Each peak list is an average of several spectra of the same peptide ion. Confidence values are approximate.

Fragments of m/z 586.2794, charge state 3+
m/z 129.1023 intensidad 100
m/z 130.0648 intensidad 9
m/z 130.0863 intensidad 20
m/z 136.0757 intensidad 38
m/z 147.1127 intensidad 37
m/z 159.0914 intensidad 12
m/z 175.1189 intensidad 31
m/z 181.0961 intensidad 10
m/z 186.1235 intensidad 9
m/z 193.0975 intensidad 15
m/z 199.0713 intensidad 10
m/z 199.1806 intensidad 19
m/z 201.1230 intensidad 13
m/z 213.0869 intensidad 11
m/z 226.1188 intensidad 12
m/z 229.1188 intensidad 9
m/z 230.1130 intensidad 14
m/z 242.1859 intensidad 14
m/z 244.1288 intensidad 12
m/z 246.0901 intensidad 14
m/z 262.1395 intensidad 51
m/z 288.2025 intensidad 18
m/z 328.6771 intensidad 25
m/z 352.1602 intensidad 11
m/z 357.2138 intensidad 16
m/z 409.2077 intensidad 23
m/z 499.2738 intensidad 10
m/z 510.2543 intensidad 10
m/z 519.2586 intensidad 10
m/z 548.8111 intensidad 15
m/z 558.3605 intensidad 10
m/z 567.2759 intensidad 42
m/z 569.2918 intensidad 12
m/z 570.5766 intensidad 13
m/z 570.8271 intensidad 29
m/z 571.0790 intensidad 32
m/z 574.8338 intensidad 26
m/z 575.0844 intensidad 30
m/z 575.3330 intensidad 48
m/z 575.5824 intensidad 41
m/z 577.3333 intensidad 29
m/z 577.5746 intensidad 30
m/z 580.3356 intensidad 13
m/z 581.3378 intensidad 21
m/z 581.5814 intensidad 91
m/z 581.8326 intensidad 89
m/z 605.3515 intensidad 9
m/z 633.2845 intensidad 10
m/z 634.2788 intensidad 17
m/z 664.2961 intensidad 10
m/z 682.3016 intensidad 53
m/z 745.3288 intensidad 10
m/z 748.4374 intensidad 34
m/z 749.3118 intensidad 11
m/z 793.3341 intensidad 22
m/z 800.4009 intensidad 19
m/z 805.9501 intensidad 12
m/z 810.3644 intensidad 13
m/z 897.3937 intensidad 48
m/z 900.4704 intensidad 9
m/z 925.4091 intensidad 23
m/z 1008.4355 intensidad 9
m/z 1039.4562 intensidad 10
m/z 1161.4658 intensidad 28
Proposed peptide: LKDL[Dioxidation]ETQSQDGTFDK, probability 99%
Source protein: Small ribosomal subunit protein uS2 (rpsB, P0A7V0); Location: 114-128; Taxon: Escherichia coli; Order taken from the database: L1-K2, L4-Q7
Fragment assignments:
m/z 129.1023 intensidad 100 y1-H2O
m/z 130.0648 intensidad 9 none
m/z 130.0863 intensidad 20 y1-NH3
m/z 136.0757 intensidad 38 none
m/z 147.1127 intensidad 37 y1
m/z 159.0914 intensidad 12 none
m/z 175.1189 intensidad 31 none
m/z 181.0961 intensidad 10 none
m/z 186.1235 intensidad 9 none
m/z 193.0975 intensidad 15 none
m/z 199.0713 intensidad 10 none
m/z 199.1806 intensidad 19 none
m/z 201.1230 intensidad 13 none
m/z 213.0869 intensidad 11 none
m/z 226.1188 intensidad 12 none
m/z 229.1188 intensidad 9 none
m/z 230.1130 intensidad 14 none
m/z 242.1859 intensidad 14 b2
m/z 244.1288 intensidad 12 y2-H2O
m/z 246.0901 intensidad 14 none
m/z 262.1395 intensidad 51 y2
m/z 288.2025 intensidad 18 none
m/z 328.6771 intensidad 25 none
m/z 352.1602 intensidad 11 none
m/z 357.2138 intensidad 16 b3
m/z 409.2077 intensidad 23 y3
m/z 499.2738 intensidad 10 none
m/z 510.2543 intensidad 10 y4
m/z 519.2586 intensidad 10 none
m/z 548.8111 intensidad 15 none
m/z 558.3605 intensidad 10 none
m/z 567.2759 intensidad 42 y5
m/z 569.2918 intensidad 12 none
m/z 570.5766 intensidad 13 none
m/z 570.8271 intensidad 29 none
m/z 571.0790 intensidad 32 none
m/z 574.8338 intensidad 26 none
m/z 575.0844 intensidad 30 none
m/z 575.3330 intensidad 48 none
m/z 575.5824 intensidad 41 none
m/z 577.3333 intensidad 29 none
m/z 577.5746 intensidad 30 none
m/z 580.3356 intensidad 13 none
m/z 581.3378 intensidad 21 none
m/z 581.5814 intensidad 91 none
m/z 581.8326 intensidad 89 none
m/z 605.3515 intensidad 9 none
m/z 633.2845 intensidad 10 none
m/z 634.2788 intensidad 17 none
m/z 664.2961 intensidad 10 y6-H2O
m/z 682.3016 intensidad 53 y6
m/z 745.3288 intensidad 10 none
m/z 748.4374 intensidad 34 none
m/z 749.3118 intensidad 11 none
m/z 793.3341 intensidad 22 y7-NH3
m/z 800.4009 intensidad 19 none
m/z 805.9501 intensidad 12 none
m/z 810.3644 intensidad 13 y7
m/z 897.3937 intensidad 48 y8
m/z 900.4704 intensidad 9 none
m/z 925.4091 intensidad 23 none
m/z 1008.4355 intensidad 9 none
m/z 1039.4562 intensidad 10 none
m/z 1161.4658 intensidad 28 none

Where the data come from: The sample is from Escherichia coli. Fragmentation method: HCD.